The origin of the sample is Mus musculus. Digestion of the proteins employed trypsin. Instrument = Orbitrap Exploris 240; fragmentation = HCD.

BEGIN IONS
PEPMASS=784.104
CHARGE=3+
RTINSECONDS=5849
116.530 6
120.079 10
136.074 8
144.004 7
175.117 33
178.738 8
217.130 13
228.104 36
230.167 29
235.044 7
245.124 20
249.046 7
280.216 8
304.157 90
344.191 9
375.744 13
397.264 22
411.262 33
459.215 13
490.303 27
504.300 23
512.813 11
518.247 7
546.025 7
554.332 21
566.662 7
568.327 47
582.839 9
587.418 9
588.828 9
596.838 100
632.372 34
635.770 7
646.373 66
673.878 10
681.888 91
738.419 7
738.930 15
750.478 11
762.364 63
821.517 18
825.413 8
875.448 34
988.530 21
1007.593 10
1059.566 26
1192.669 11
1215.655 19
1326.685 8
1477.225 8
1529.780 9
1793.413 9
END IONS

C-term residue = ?
R = arginine.

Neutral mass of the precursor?
A neutral mass of 2349.290 Da follows from (m/z − 1.00728) × 3.

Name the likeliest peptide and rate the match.
[+229.1629]-K[+229.1629]YAWQGVALLPFVDER
Confidence: very high, 99%

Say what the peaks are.
immonium F	120.079
immonium Y	136.074
y1	175.117
internal-PF-CO	217.130
tag ion	230.167
internal-PF	245.124
y2	304.157
internal-PFV	344.191
b2 2+	375.744
b3 2+	411.262
internal-PFVD	459.215
b4 2+	504.300
y4	518.247
b5 2+	568.327
b1	587.418
b6 2+	596.838
b7 2+	646.373
b8 2+	681.888
b2	750.478
y6	762.364
b3	821.517
y7	875.448
y8	988.530
b4	1007.593
y9	1059.566
b6	1192.669
y11	1215.655
y12-NH3	1326.685
y13	1529.780

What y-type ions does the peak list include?
y1, y2, y4, y6, y7, y8, y9, y11 and y13.